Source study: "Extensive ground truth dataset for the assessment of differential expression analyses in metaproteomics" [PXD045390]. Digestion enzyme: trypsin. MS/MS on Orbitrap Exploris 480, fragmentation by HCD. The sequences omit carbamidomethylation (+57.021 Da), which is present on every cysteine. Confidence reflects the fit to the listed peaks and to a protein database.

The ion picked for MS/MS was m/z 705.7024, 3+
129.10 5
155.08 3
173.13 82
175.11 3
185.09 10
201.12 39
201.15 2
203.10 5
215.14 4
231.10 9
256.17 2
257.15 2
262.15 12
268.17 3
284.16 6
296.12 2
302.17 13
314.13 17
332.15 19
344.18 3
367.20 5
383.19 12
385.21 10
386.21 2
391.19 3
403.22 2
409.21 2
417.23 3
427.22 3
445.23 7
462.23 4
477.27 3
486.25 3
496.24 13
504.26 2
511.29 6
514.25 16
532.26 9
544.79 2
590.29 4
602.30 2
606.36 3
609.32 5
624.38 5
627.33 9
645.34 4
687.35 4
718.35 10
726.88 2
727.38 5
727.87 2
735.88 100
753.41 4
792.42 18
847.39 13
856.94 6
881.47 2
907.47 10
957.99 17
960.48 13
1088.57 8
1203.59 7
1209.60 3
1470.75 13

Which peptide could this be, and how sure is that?
SLTTEIPGIDKLEQQAESR
Confidence: 0.99

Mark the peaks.
- y_2, 262.15
- y_3, 391.19
- y_4, 462.23
- y_5, 590.29
- y_6, 718.35
- y_7, 847.39
- y_8, 960.48
- y_9, 1088.57
- y_9++, 544.79
- y_10, 1203.59
- y_10++, 602.30
- y_12++, 687.35
- y_13, 1470.75
- y_13++, 735.88
- y_14++, 792.42
- y_15++, 856.94
- y_16++, 907.47
- y_17++, 957.99
- b_2, 201.12
- b_3, 302.17
- b_4, 403.22
- b_5, 532.26
- b_6, 645.34
- y_13-H2O++, 726.88
- b_3-H2O, 284.16
- b_4-H2O, 385.21
- b_5-H2O, 514.25
- b_6-H2O, 627.33
- a_2, 173.13
- a_5, 504.26
- internal PG, 155.08
- internal TT-CO, 175.11
- internal TT-H2O, 185.09
- internal TT, 203.10
- internal LT, 215.14
- internal TE, 231.10
- internal IPG, 268.17
- internal TTE-H2O, 314.13
- internal TTE, 332.15
- internal TEI, 344.18
- internal PGID, 383.19
- internal LTTE, 445.23
- internal DKLE, 486.25
- internal PGIDK, 511.29